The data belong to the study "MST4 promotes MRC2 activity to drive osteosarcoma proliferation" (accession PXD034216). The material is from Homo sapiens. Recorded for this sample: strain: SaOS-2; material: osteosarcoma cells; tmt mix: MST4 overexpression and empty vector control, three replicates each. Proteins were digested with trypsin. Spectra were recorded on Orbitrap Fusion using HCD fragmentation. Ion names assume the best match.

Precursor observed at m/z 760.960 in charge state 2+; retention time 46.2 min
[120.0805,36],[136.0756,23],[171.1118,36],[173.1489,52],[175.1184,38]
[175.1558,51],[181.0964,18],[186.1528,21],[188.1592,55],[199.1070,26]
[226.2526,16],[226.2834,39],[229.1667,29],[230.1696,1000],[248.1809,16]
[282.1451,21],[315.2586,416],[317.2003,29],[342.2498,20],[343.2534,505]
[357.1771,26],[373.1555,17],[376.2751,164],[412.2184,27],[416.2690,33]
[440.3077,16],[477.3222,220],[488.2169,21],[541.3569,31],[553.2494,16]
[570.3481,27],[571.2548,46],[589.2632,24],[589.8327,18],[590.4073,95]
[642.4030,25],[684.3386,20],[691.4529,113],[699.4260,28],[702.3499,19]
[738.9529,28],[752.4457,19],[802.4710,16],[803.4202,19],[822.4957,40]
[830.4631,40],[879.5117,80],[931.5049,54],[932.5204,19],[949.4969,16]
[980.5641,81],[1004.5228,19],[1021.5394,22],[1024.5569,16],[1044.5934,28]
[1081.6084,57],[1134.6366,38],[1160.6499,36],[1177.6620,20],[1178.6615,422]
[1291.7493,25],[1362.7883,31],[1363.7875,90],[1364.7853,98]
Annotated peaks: y1+ 376.2751, y2+ 477.3222, y3+ 590.4073, y4+ 691.4529, y5+ 822.4957, y6+ 879.5117, y7+ 980.5641, y8+ 1081.6084, y9+ 1178.6615, y9++ 589.8327, b1+ 343.2534, b2+ 440.3077, b3+ 541.3569, b4+ 642.4030, b5+ 699.4260, b6+ 830.4631, b7+ 931.5049, b8+ 1044.5934, y9-H2O+ 1160.6499, a1+ 315.2586, a6+ 802.4710, parent-NH3++ 752.4457, internal PT-CO 171.1118, internal PT-H2O 181.0964, internal PT 199.1070, internal PTTG 357.1771, internal PTTGM 488.2169, internal PTTGMT 589.2632, whole tag 230.1696
Likeliest peptide: (+229.16)-LPTTGMTITK(+229.16) - 99%
Modified residues: a TMT 6/10/11-plex tag on the N-terminus and a TMT 6/10/11-plex tag on K10; Molecular formula: C62[13C]8H123N13[15N]2O19S; Monoisotopic mass: 1519.9049 Da; Share of listed intensity explained: 77%; Bonds covered: 9 of 9; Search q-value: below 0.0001; Protein: Rho guanine nucleotide exchange factor 7 (ARHGEF7, Q14155); Position in protein: 526-535; Protein's organism: Homo sapiens; Neutral mass: 1519.905 Da; Residues the ladder does not order: none